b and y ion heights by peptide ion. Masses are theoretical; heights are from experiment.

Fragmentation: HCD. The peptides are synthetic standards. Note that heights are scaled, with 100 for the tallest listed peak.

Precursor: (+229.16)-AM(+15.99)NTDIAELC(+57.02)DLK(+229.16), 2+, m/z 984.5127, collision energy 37
301.21	39	b1
376.28	60	y1
448.24	5	b2
489.36	100	y2
562.29	2	b3
604.39	18	y3
663.33	2	b4
764.42	24	y4
778.36	17	b5
877.50	23	y5
891.44	5	b6
962.48	4	b7
1006.54	14	y6
1077.58	22	y7
1091.52	6	b8
1190.67	17	y8
1204.61	1	b9
1305.69	9	y9
1406.74	3	y10
1479.67	2	b11
1520.78	5	y11

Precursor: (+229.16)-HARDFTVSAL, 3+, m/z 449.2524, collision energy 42
132.10	100	y1
203.14	22	y2
219.64	2	b2++
297.69	13	b3++
355.20	90	b4++
367.23	20	b1
428.73	24	b5++
438.27	11	b2
479.26	53	b6++
528.79	17	b7++
572.31	16	b8++
594.37	3	b3
709.39	3	b4
856.46	5	b5
957.51	11	b6

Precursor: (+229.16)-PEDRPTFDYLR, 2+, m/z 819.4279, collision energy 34
175.12	55	y1
288.20	8	y2
451.27	100	y3
536.78	1	b7++
566.29	8	y4
594.30	3	b8++
675.83	1	b9++
1072.56	9	b7
1187.59	54	b8
1350.65	13	b9
1463.74	16	b10

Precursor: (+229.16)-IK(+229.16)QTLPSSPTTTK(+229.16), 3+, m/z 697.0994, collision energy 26
388.74	17	y5++
465.31	25	b4++
521.85	100	b5++
524.30	25	y8++
578.37	8	y3
613.90	17	b7++
657.41	42	b8++
776.47	33	y5
863.50	8	y6
1042.70	17	b5
1047.59	50	y8

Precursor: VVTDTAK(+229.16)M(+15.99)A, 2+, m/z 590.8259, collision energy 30
199.14	100	b2
237.09	44	y2
300.19	19	b3
333.20	3	y4++
383.72	30	y5++
415.22	12	b4
441.23	6	y6++
472.78	7	b7++
491.76	34	y7++
516.27	10	b5
541.29	8	y8++
594.35	66	y3
665.39	51	y4
766.43	41	y5
881.46	41	y6
944.56	17	b7
982.51	100	y7

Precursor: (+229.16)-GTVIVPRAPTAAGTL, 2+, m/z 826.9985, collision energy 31
132.10	2	y1
233.15	9	y2
287.19	19	b1
290.17	3	y3
388.24	32	b2
432.25	3	y5
476.81	23	b7++
487.31	53	b3
512.33	9	b8++
600.39	58	b4
611.38	7	b10++
630.35	11	y7
646.90	12	b11++
682.42	24	b12++
699.46	100	b5
701.38	5	y8
710.93	20	b13++
761.45	42	b14++
857.48	2	y9
952.61	2	b7
954.54	54	y10
1023.65	3	b8
1053.61	29	y11
1166.69	30	y12
1265.76	17	y13
1292.79	2	b11
1366.81	10	y14
1420.85	3	b13